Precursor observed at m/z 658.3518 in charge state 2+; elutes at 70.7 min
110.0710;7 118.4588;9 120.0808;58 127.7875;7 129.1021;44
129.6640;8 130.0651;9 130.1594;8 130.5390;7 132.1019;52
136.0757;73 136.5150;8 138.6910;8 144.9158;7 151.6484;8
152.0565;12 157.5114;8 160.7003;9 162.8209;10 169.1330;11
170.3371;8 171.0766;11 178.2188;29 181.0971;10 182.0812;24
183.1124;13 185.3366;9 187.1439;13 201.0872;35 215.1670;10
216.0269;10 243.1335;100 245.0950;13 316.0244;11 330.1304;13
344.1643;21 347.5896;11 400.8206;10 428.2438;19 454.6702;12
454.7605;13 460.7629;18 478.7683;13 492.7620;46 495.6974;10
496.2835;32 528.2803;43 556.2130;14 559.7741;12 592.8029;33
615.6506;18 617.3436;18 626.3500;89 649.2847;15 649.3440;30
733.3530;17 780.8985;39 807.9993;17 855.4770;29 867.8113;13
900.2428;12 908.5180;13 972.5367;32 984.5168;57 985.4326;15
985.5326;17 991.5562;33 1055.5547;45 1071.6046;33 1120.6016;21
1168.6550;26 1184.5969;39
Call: M(+15.99)PVERILEAEL (0.99)
Modifications: oxidation on M1 | Calculated mass: 1314.6853 Da | Mass error: +2.8 ppm | Bond coverage: 7 of 10 | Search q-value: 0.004 | Observed mass: 1314.689 Da | Stretches of unproven order: E4-L7
Peak assignments: 243.1335 y2-H2O, 626.3500 prec-CH4SO^2, 984.5168 b8, 132.1019 y1, 492.7620 b8^2, 1055.5547 b9, 528.2803 b9^2, 1184.5969 b10, 991.5562 b9-CH4SO, 1071.6046 y9, 592.8029 b10^2, 972.5367 y8, 649.3440 prec-H2O^2, 855.4770 b7, 1168.6550 y10, 1120.6016 b10-CH4SO, 344.1643 b3, 428.2438 b7^2, 330.1304 internal-EAE, 245.0950 b2, 181.0971 b2-CH4SO

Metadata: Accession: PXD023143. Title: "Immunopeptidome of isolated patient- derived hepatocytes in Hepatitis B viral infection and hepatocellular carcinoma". The origin of the sample is Homo sapiens. Conditions of this sample: extract: HLA-I bound peptides (immunoprecipitation). Measurement was carried out with no protease digestion. Recorded with HCD fragmentation (instrument: Orbitrap Fusion Lumos).